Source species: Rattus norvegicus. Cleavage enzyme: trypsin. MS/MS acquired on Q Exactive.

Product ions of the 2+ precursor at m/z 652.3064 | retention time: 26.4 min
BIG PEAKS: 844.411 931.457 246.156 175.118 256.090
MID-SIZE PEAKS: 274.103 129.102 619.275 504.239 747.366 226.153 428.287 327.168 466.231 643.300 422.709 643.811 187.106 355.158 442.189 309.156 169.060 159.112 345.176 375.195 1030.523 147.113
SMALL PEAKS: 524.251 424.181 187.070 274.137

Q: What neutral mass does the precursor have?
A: A neutral mass of 1302.598 Da follows from (m/z − 1.00728) × 2.

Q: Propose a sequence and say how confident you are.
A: {"EGSVSPKDEEAR": "99%"}

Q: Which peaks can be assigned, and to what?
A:
y7 844.411
y8 931.457
y2 246.156
y1 175.118
b3-H2O 256.090
b3 274.103
y5 619.275
y4 504.239
y6 747.366
internal PK 226.153
y8^2 466.231
p-H2O^2 643.300
y7^2 422.709
internal SV 187.106
b4-H2O 355.158
b5-H2O 442.189
b2-H2O 169.060
internal SV-CO 159.112
y3 375.195
y9 1030.523
b2 187.070
internal SVS 274.137

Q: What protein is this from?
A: Thioredoxin-related transmembrane protein 4 (Tmx4, G3V912), residues 302 to 313.

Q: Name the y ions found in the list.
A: y1, y2, y3, y4, y5, y6, y7, y8 and y9.